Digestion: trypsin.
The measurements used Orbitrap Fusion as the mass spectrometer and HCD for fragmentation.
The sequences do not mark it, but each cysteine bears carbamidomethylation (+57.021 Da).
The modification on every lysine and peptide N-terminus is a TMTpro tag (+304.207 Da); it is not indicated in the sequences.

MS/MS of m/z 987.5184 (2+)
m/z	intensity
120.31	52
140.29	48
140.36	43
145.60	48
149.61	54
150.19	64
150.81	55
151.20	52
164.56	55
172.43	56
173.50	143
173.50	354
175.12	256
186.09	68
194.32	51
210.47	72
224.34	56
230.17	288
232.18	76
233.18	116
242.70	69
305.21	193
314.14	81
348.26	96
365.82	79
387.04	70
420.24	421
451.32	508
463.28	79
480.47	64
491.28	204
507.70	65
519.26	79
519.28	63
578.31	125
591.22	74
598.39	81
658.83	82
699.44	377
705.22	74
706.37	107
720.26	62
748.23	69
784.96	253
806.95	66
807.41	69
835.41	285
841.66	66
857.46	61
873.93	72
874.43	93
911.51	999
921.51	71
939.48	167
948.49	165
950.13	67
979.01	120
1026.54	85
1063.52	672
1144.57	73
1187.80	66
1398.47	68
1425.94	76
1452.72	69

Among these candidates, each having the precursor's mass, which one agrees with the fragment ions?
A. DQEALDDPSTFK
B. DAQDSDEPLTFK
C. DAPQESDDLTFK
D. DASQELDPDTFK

Answer: D
Matched fragment ions of the b and y series: 4 for A, 5 for B, 5 for C and 12 for D.

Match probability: 0.99
Peak annotations:
mz,ion
305.21,cleaved tag
314.14,int(PDT)
420.24,b1
451.32,y1
463.28,a2
491.28,b2
578.31,b3
598.39,y2
699.44,y3
706.37,b4
835.41,b5
911.51,y5
948.49,b6
979.01,parent-NH3++
1026.54,y6
1063.52,b7